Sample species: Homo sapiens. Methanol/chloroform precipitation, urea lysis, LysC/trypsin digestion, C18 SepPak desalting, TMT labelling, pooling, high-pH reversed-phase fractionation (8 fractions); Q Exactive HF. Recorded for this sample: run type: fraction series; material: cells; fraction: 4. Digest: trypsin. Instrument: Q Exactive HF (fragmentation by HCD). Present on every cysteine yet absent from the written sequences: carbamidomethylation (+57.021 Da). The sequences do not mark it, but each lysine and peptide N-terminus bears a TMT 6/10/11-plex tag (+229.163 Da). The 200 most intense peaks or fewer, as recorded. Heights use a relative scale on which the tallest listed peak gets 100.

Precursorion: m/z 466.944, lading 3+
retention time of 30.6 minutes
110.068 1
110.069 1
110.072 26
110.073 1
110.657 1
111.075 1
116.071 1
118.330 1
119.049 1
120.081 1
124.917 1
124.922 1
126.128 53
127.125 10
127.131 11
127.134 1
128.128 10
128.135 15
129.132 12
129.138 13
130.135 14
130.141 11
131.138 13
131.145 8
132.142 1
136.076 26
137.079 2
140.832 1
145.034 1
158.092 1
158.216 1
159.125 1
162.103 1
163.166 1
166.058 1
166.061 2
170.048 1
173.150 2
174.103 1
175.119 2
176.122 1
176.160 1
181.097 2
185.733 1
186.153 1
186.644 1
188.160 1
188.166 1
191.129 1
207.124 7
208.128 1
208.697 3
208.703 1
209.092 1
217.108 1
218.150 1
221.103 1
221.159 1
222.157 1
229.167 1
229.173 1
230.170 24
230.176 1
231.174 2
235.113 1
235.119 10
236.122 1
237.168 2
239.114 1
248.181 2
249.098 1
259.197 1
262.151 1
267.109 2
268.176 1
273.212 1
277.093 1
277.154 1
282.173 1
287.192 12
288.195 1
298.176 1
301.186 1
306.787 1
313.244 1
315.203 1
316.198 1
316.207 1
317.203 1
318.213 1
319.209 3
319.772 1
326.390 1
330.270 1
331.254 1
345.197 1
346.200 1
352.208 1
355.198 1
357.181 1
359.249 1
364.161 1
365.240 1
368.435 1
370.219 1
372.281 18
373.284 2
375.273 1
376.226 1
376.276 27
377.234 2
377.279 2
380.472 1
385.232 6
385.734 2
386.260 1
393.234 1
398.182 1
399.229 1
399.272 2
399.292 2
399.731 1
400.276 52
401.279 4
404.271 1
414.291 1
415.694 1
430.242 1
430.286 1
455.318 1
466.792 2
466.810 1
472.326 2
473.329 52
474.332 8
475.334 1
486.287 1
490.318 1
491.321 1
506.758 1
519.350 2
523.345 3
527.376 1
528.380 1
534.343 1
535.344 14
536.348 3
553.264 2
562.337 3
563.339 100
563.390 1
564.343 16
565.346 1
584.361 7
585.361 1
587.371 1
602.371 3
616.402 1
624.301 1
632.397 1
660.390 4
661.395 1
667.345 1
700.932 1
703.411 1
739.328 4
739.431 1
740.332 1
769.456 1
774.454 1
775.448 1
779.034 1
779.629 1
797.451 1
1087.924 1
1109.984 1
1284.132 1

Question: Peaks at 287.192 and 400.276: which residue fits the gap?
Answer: The spacing comes out at 113.084. That corresponds to leucine or isoleucine (L/I), residue mass 113.084.

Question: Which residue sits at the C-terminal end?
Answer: It is lysine (K).

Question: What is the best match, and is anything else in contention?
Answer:
- GIYPHEPK	99%

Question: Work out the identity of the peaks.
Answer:
ion	m/z
immonium H	110.072
immonium H isotope	111.075
reporter	126.128
reporter	127.125
reporter	127.131
reporter	127.134
reporter	128.128
reporter	128.135
reporter	129.132
reporter	129.138
reporter	130.135
reporter	130.141
reporter	131.138
reporter	131.145
reporter isotope	132.142
immonium Y	136.076
immonium Y isotope	137.079
int(PH-CO)	207.124
int(PH-CO) isotope	208.128
tag ion	230.170
tag ion isotope	231.174
int(PH)	235.119
int(PH) isotope	236.122
y2^2+	237.168
int(HE-CO)	239.114
int(HE-H2O)	249.098
a1	259.197
int(HE)	267.109
int(IY)	277.154
b1	287.192
b1 isotope	288.195
y1-NH3	359.249
int(PHE)	364.161
y4^2+	370.219
a2	372.281
a2 isotope	373.284
y1	376.276
y1 isotope	377.279
int(YPH)	398.182
b5^2+	399.229
b5^2+ isotope	399.731
b2	400.276
b2 isotope	401.279
y2-H2O	455.318
y2	473.329
y2 isotope	474.332
y2 2nd isotope	475.334
a3	535.344
a3 isotope	536.348
b3	563.339
b3 isotope	564.343
b3 2nd isotope	565.346
y3-H2O	584.361
y3-H2O isotope	585.361
y3	602.371
a4	632.397
b4	660.390
b4 isotope	661.395
y4	739.431
a5	769.456
b5	797.451